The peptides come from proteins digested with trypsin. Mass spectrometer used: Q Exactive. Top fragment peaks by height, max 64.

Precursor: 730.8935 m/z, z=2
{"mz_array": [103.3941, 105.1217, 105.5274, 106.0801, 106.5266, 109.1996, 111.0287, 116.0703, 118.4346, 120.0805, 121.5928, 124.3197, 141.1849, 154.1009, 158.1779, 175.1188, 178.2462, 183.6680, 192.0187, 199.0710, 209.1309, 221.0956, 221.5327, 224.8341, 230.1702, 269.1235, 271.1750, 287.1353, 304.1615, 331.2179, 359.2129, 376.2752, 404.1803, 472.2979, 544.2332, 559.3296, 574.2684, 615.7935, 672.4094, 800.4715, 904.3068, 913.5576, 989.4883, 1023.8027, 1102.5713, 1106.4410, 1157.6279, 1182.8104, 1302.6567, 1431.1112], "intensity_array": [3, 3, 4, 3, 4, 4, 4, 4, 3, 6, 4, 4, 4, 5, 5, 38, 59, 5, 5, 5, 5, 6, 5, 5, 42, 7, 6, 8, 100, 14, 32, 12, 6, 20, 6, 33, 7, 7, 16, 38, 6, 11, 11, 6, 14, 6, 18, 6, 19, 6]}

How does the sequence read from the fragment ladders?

The precursor is at m/z 730.8935, its charge is 2+, and its neutral mass is 1459.772 Da.

y ions in order from the C-terminus, measured from water plus a proton (19.018):
y1 175.1188: +156.1010 = R
y2 304.1615: +129.0427 = E
y ion 989.4883: +685.3268 = a gap, not read here
y ion 1102.5713: +113.0830 = L/I
Remainder from the last y ion to MH+: 358.21 = E with the terminal +229.16

Take a proton (1.007) as the start and read the b series from the N-terminus:
b1 359.2129: +358.2056 = E with the terminal +229.16
b2 472.2979: +113.0850 = L/I
b3 559.3296: +87.0317 = S
b4 672.4094: +113.0798 = L/I
b5 800.4715: +128.0621 = Q
b6 913.5576: +113.0861 = L/I
b8 1157.6279: +244.0703 = a gap (could be D + E, or M(+15.99) + P, in either order)
Taking water and the last b ion from MH+ leaves 285.14 = a gap (could be E + R, or V + W, in either order)

What the steps support is [+229.1629]-ELSLQL[gap 244.0703]ER; they leave the rest open. L stands for leucine or isoleucine, which have the same mass.

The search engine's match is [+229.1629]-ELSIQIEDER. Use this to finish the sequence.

ED weighs 244.070, for the gap of 244.0703.
Whole peptide: calculated 1459.772 Da, measured 1459.772.

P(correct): 99%
Peak labels:
y1 175.1188
cleaved tag 230.1702
y2-NH3 287.1353
y2 304.1615
a1 331.2179
b1 359.2129
b2 472.2979
b3 559.3296
b4 672.4094
b5 800.4715
b6 913.5576
y8 989.4883
y9 1102.5713
b8 1157.6279